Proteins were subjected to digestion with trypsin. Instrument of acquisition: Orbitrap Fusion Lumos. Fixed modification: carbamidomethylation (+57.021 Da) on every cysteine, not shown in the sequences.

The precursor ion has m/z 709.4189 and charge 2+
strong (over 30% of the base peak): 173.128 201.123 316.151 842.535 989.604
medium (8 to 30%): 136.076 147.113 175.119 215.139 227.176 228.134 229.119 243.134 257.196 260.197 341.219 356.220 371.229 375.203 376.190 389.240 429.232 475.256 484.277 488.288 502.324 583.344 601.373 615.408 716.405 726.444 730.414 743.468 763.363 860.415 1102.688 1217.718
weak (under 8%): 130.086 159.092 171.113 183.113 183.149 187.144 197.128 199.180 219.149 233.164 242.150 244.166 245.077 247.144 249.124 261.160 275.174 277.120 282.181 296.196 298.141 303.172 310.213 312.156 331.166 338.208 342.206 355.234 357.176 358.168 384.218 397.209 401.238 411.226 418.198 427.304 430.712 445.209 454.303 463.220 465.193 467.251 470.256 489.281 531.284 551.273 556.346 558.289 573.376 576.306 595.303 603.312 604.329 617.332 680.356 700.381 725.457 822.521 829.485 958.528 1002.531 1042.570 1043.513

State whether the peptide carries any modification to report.
Negative.

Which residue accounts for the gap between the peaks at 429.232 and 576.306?
The spacing comes out at 147.074. That corresponds to phenylalanine (F), residue mass 147.068.

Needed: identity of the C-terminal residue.
K, that is, lysine.

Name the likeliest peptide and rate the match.
SLDLFVQLIEIK
Confidence in the match: 0.99
Runners-up: none found

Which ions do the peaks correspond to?
y1-NH3 130.086
y1 147.113
a2 173.128
b2-H2O 183.113
int(LI-CO) 199.180
b2 201.123
int(IE-CO) 215.139
int(FV-CO) 219.149
int(LI) 227.176
int(VQ) 228.134
int(LD) 229.119
int(LF-CO) 233.164
int(QL) 242.150
int(IE) 243.134
int(FV) 247.144
y2 260.197
int(LF) 261.160
b3-H2O 298.141
b3 316.151
int(LIE-H2O) 338.208
int(VQL) 341.219
int(QLI) 355.234
int(LIE) 356.220
y3-H2O 371.229
int(FVQ) 375.203
int(DLF) 376.190
y3 389.240
a4 401.238
b4-H2O 411.226
b4 429.232
int(VQLI) 454.303
int(DLFV) 475.256
int(QLIE) 484.277
int(LFVQ) 488.288
y4 502.324
b5-H2O 558.289
b5 576.306
y5 615.408
y6-H2O 725.457
y6-NH3 726.444
y6 743.468
y7 842.535
y8 989.604
y9 1102.688
y10 1217.718

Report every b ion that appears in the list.
b2, b3, b4 and b5.